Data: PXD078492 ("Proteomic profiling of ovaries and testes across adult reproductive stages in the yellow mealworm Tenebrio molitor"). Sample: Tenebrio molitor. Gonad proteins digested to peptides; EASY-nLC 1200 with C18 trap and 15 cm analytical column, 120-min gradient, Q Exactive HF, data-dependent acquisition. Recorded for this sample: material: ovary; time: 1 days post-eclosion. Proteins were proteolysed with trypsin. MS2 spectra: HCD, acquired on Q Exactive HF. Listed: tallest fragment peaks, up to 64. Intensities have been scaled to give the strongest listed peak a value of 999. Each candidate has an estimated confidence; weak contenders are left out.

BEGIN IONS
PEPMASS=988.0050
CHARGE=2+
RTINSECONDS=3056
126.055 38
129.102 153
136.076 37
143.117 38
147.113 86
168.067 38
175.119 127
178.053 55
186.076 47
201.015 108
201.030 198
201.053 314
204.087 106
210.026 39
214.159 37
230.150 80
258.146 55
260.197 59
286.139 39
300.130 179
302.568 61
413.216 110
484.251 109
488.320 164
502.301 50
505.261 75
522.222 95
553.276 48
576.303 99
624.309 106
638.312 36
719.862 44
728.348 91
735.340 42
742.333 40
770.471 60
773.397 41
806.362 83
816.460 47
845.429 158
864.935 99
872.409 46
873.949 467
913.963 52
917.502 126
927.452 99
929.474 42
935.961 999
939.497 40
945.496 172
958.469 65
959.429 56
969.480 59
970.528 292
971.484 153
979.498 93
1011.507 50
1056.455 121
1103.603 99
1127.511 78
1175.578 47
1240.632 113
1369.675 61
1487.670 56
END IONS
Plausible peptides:
  (cam)-VEPSHQHSVSNIDLSLR	very weak, 25%
  VE(cam)PSHQHSVSNIDLSLR	very weak, 5%
  VEPSH(cam)QHSVSNIDLSLR	very weak, 5%
Localization is not certain.
Observed mass: 1973.995 Da
Peak identities under the best match: y4 (488.32), y15++ (845.43), a1 (129.10), y1 (175.12), y8 (917.50), y10 (1103.60), p-NH3++ (979.50), b10-H2O (1127.51), b8 (959.43), b13 (1487.67), a2 (258.15), b7 (872.41), b6 (735.34), b2 (286.14)